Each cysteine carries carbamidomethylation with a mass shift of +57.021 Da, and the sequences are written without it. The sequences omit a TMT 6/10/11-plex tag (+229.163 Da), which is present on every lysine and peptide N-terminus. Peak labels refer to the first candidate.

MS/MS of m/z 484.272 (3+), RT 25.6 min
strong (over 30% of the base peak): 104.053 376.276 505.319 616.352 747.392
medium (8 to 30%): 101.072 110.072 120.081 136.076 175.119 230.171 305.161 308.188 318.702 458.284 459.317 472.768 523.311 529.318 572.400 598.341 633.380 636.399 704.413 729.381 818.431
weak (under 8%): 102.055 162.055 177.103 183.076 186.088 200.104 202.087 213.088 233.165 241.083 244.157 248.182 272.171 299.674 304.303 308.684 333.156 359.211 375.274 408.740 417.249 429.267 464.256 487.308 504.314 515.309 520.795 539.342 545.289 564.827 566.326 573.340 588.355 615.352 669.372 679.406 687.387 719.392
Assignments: y(1) +K = 376.276, y(2) +E = 505.319, y(3) +Q = 633.380, y(4) +A = 704.413, b(1) +E = 359.211, b(2) +V = 458.284, b(3) +A = 529.318, b(4) +S = 616.352, b(5) +M = 747.392, b(6) +A = 818.431, y(2)-H2O = 487.308, y(2)-H2O²⁺ = 244.157, y(3)-H2O²⁺ = 308.188, y(3)-NH3²⁺ = 308.684, y(4)-NH3 = 687.387, b(4)-H2O = 598.341, b(5)-H2O = 729.381, a(4) = 588.355, a(5) = 719.392, int(AQ) = 200.104, Imm-Q = 101.072, Imm-E = 102.055, Imm-M = 104.053, whole tag = 230.171
Interpretation: EVASMAQEK
Confidence: 0.99
Modifications: only the fixed ones; Theoretical neutral mass: 1449.7903 Da; From protein: 2-oxoisovalerate dehydrogenase subunit beta, mitochondrial (Bckdhb, P35738); Taxon: Rattus norvegicus; Order not fixed by the main ion series: none

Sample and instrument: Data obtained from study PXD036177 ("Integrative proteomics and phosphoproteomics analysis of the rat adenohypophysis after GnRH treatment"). Taxonomy: Rattus norvegicus. Sample conditions: material: adenohypophysis; multiplexed conditions: negative control and GnRH (gonadorelin) treated. Protein digestion was performed with trypsin. Data were collected with HCD fragmentation on Q Exactive HF.